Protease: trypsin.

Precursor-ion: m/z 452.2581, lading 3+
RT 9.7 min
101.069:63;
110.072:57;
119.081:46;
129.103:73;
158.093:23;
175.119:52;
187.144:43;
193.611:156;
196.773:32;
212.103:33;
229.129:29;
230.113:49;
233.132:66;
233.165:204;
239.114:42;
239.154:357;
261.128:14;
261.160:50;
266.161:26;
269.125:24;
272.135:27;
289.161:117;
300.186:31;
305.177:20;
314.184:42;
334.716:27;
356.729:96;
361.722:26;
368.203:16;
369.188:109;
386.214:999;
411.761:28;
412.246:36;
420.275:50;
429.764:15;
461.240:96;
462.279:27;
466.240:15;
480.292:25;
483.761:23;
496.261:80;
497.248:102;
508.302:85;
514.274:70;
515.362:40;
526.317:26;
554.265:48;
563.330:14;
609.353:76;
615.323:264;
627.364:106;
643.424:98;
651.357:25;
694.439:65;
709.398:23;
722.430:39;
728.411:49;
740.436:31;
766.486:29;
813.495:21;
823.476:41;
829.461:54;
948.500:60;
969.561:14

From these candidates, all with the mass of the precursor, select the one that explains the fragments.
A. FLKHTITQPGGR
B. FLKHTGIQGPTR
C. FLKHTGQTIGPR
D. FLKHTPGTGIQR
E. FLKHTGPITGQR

A, peptide FLKHTITQPGGR.

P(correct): 99%
What each peak is: 386.21 = y4+, 615.32 = y6+, 233.17 = a2+, 193.61 = y4++, 289.16 = y3+, 369.19 = y4-NH3+, 627.36 = b5+, 497.25 = y5-NH3+, 508.30 = b4-H2O+, 609.35 = b5-H2O+, 514.27 = y5+, 948.50 = y9-H2O+, 110.07 = imm(H), 829.46 = y8+, 175.12 = y1+, 261.16 = b2+, 230.11 = int(TQ), 728.41 = y7+, 239.11 = int(HT), 314.18 = b5++, 823.48 = b7-H2O+, 722.43 = b6-H2O+, 412.25 = b7-H2O++, 212.10 = int(PGG), 740.44 = b6+, 272.14 = y3-NH3+, 526.32 = b4+, 266.16 = int(KH), 361.72 = b6-H2O++, 480.29 = int(LKHT), 158.09 = y1-NH3+, 483.76 = y9++, 305.18 = b5-H2O++, 368.20 = y4-H2O+, 969.56 = b8+